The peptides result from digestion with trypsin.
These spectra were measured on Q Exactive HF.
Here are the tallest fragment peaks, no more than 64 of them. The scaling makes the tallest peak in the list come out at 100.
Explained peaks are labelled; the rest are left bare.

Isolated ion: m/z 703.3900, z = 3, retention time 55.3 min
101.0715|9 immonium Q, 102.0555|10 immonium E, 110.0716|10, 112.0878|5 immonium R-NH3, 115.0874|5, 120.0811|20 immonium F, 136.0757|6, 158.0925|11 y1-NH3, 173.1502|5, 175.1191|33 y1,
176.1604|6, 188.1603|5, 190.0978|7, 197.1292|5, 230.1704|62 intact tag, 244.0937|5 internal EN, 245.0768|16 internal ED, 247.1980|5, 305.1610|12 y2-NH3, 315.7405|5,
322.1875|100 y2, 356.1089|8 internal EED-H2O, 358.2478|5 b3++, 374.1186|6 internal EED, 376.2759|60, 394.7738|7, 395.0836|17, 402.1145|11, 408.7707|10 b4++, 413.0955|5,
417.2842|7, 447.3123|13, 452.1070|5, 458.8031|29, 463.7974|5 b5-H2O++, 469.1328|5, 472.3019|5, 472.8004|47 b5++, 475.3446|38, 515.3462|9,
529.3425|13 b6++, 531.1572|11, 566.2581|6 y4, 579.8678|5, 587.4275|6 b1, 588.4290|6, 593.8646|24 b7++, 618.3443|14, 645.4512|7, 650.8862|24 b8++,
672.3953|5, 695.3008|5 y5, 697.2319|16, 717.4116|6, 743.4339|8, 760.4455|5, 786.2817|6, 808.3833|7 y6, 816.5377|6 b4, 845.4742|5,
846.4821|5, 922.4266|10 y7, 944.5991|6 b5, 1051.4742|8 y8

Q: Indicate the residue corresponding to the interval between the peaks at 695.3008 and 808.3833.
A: The two peaks differ by 113.0825; this matches leucine or isoleucine (L/I), residue mass 113.0841.

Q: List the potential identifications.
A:
1. (tmt)-K(tmt)AGTQIENIEEDFR (near certain, 99%)

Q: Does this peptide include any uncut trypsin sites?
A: Missed sites: 1, after K1.

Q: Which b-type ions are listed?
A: b1, b3, b4, b5, b6, b7 and b8.